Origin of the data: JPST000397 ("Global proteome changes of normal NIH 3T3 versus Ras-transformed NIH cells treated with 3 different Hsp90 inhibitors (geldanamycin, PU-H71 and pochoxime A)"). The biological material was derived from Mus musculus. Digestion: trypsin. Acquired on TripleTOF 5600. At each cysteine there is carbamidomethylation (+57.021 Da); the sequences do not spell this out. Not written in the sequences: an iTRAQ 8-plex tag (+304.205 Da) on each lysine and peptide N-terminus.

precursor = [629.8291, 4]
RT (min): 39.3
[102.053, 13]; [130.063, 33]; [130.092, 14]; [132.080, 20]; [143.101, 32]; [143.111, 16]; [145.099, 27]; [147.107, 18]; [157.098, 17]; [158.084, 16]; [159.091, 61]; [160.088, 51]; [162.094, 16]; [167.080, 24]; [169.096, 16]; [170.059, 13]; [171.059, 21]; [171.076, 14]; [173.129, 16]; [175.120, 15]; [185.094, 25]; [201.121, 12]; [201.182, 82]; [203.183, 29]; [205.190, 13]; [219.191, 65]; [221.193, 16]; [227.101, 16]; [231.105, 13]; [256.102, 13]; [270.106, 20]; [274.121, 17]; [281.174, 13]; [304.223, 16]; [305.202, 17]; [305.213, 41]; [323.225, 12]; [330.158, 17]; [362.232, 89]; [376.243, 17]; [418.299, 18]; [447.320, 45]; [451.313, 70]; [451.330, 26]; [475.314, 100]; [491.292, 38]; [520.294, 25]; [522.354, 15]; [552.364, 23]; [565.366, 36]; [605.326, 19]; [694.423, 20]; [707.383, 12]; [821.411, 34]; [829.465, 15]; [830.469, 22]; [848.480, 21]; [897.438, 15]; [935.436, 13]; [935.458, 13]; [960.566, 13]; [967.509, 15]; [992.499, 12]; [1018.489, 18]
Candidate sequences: {"WNTDNTLGTEISWENK": "90%"}
Modified residues: only the fixed ones | Calculated mass: 2515.2804 Da | Error: +2.7 ppm | Protein: Non-selective voltage-gated ion channel VDAC3 (Vdac3, Q60931) | Residues: 75-90 | Organism: Mus musculus | Measured neutral mass: 2515.287 Da
Peak identities: y1 = 451.313; immonium W = 159.091; whole tag = 305.213; b1 = 491.292; y2 = 565.366; b4 = 821.411; b2 = 605.326; b6-H2O = 1018.489; y5 = 967.509; y13-NH3 2+ = 897.438; b5 = 935.458